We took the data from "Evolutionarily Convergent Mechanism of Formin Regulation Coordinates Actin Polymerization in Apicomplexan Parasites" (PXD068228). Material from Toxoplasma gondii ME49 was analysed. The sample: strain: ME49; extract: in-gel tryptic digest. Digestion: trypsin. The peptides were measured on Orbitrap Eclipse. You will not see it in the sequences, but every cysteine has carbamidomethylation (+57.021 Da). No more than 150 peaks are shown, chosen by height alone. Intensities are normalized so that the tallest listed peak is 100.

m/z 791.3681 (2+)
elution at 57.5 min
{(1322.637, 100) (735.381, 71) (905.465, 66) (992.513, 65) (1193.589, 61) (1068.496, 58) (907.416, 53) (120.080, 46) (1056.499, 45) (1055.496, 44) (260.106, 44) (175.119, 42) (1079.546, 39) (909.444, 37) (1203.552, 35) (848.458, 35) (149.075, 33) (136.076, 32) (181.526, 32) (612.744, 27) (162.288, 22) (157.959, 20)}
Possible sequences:
1) MQENSSGLGENFIR (99%)
Mods: none
Formula: C65H104N20O24S
Theoretical neutral mass: 1580.7253 Da
Error: -2.3 ppm
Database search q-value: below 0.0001
Protein: Protein-serine/threonine kinase (TGME49_318560, A0A125YPJ8)
Location: 389-402
Precursor neutral mass: 1580.722 Da
Residues the ladder does not order: M1-Q2, S6-G7, G9-I13
Fragment annotation:
175.119,y1
735.381,y6
848.458,y7
992.513,y9
1079.546,y10
1193.589,y11
1322.637,y12
260.106,b2
120.080,imm. F